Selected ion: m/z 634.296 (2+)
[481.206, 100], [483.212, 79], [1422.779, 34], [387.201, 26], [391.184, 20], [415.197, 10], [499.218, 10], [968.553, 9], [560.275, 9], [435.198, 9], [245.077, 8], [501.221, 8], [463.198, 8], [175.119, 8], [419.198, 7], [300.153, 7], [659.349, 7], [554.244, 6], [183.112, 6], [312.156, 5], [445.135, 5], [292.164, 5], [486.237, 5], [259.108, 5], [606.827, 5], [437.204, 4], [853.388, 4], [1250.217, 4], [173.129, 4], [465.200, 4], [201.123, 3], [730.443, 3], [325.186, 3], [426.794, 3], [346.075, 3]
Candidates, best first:
1. [Gln->pyro-Glu]-QFGVADLYKED: fairly high, 90%
Modified residues: cyclisation to pyroglutamate on the N-terminus
Formula: C58H82N12O20
Backbone bonds with an ion: 5 of 10
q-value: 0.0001
Source protein: ATP synthase F(0) complex subunit e, mitochondrial (CELE_R04F11.2, Q21732)
Location: 97-107
Order not fixed by the main ion series: Q1-F2, G3-V4, D6-L7, K9-D11
Fragment ions: y2-18 = 245.077, b2 = 259.108, a4 = 387.201, y3 = 391.184, b4 = 415.197, b5 = 486.237, y4 = 554.244, y7 = 853.388

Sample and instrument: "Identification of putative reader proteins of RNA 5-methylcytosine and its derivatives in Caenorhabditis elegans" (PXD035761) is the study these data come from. Taxonomy: Caenorhabditis elegans. Sample details: material: whole worm lysate, RNA bait pulldown; time: gravid adult; medium: NGM plates with E. coli HB101. The digesting enzyme was trypsin. Note that the instrument was Q Exactive. Charge deconvolution was applied to those fragments whose charge was readable.